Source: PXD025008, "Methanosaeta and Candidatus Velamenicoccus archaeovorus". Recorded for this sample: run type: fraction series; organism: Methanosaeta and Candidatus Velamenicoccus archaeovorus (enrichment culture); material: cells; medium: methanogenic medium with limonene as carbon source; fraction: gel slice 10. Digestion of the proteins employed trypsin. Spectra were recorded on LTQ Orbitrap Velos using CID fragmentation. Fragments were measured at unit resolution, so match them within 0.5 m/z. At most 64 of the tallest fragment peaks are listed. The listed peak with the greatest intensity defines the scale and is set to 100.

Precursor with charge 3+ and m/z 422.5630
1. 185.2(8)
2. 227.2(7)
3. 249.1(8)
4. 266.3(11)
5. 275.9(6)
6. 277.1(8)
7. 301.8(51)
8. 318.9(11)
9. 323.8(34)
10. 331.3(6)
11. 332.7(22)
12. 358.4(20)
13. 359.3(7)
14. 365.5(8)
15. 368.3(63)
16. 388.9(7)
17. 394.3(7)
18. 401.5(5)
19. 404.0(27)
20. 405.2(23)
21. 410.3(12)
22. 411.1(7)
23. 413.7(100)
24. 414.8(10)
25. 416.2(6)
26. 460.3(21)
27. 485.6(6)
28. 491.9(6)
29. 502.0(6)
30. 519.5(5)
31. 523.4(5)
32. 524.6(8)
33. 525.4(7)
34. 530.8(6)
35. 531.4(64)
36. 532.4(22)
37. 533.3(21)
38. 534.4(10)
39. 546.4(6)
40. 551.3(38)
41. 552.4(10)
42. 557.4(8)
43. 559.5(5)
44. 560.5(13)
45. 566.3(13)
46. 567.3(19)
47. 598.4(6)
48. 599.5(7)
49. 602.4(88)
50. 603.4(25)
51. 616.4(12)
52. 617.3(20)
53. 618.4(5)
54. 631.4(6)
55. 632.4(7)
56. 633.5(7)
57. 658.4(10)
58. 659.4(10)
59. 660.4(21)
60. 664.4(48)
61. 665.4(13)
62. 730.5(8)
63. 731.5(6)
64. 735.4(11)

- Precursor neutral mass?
  The neutral mass is 1264.667 Da, from (m/z − 1.00728) × 3.

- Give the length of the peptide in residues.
  Peptide length = 12 residues.

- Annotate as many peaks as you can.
  331.3 y3 | 460.3 y4 | 531.4 y5 | 266.3 y5^2 | 602.4 y6 | 301.8 y6^2 | 358.4 y7^2 | 551.3 b5 | 664.4 b6 | 332.7 b6^2 | 735.4 b7 | 368.3 b7^2 | 404.0 b8^2 | 323.8 b6-H2O^2 | 560.5 b11^2 or y11-H2O^2 | 532.4 y5 isotope | 552.4 b5 isotope | 603.4 y6 isotope | 665.4 b6 isotope

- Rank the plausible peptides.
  {"KGDYSLAAELAK": 0.99}

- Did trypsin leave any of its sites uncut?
  1 left uncut: after K1.

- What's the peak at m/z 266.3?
  It is y5^2 at m/z 266.3: the last 5 residues (AELAK), charge 2+.

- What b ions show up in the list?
  b5, b6, b7 and b8.